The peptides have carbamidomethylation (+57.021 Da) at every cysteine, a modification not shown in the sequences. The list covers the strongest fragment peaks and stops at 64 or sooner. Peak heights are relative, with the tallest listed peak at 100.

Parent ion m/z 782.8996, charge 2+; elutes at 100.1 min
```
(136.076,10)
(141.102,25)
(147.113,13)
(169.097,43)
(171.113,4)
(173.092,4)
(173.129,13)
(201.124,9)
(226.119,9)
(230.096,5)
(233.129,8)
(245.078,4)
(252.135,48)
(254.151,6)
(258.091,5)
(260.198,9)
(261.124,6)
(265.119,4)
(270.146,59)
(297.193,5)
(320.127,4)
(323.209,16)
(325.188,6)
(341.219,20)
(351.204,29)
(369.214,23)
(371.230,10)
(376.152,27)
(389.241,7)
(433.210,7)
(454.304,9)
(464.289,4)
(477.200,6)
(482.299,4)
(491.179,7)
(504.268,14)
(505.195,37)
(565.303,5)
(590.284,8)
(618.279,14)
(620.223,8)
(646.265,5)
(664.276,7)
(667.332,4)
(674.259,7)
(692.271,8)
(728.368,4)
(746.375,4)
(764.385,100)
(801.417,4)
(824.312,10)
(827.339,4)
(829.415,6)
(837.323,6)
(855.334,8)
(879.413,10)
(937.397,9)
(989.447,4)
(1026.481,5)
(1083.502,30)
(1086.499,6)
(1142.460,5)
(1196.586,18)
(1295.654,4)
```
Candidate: PATVLGFDPYDEIK - secure, 99%
Modifications: none
Molecular formula: C73H109N15O23
Calculated monoisotopic mass: 1563.7821 Da
Mass error: +1.6 ppm
Explained intensity: 80%
Backbone bonds with an ion: 12 of 13
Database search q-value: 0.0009
Protein: Pyridine nucleotide-disulfide oxidoreductase (trxB2, D5RD10)
Location: 79-92
Organism: Fusobacterium nucleatum
Fragment ions:
immonium Y: 136.076
a2+: 141.102
y1+: 147.113
b2+: 169.097
internal LG: 171.113
internal AT: 173.092
internal TV-CO: 173.129
internal TV: 201.124
internal PY-CO: 233.129
internal DE: 245.078
b3-H2O+: 252.135
y2+: 260.198
internal PY: 261.124
b3+: 270.146
internal GFD: 320.127
a4+: 341.219
b4-H2O+: 351.204
b4+: 369.214
y3-H2O+: 371.230
internal DPY: 376.152
y3+: 389.241
internal LGFD: 433.210
a5+: 454.304
b5-H2O+: 464.289
b5+: 482.299
internal DPYD: 491.179
y4+: 504.268
internal PYDE: 505.195
y10-NH3++: 590.284
internal PYDEI: 618.279
y5+: 667.332
y6-H2O+: 746.375
y6+: 764.385
b8+: 801.417
y7+: 879.413
y8+: 1026.481
y9+: 1083.502
y10+: 1196.586
y11+: 1295.654

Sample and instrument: The sample was taken from Fusobacterium nucleatum subsp. nucleatum ATCC 23726. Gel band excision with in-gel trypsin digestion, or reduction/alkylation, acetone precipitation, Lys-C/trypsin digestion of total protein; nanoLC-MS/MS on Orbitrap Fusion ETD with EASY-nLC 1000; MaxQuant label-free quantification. The sample: strain: ATCC 23726; material: cells; genome: NZ_CP028109.1. Proteins were digested with trypsin. Recorded with HCD fragmentation (instrument: Orbitrap Fusion).